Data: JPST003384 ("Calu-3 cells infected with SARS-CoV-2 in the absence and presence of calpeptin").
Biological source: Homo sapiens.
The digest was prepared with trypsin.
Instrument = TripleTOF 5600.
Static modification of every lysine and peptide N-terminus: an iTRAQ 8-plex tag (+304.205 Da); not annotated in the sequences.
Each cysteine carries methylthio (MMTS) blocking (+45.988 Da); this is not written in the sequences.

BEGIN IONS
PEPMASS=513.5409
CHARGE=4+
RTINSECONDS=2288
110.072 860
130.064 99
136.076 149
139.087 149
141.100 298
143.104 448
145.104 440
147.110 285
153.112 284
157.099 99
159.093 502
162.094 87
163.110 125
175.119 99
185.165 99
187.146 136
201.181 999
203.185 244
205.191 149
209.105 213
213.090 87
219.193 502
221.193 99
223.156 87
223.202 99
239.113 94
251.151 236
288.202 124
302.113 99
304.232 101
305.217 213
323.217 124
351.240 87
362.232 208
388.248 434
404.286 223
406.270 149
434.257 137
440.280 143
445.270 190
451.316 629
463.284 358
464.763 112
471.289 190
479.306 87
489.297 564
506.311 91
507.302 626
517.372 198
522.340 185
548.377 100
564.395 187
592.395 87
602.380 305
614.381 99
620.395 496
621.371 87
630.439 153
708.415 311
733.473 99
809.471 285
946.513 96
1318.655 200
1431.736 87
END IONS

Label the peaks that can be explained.
110.072 [Imm-H] | 159.093 [Imm-W] | 451.316 [y1] | 464.763 [y6-H2O++] | 479.306 [a2] | 489.297 [b2-H2O] | 507.302 [b2] | 592.395 [a3] | 602.380 [b3-H2O] | 620.395 [b3] | 708.415 [y4] | 733.473 [b4] | 809.471 [y5] | 946.513 [y6] | 1318.655 [y9] | 1431.736 [y10]

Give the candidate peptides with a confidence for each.
#1 TTIIWDAHTGEAK (firm, 99%)

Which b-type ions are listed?
b2, b3 and b4.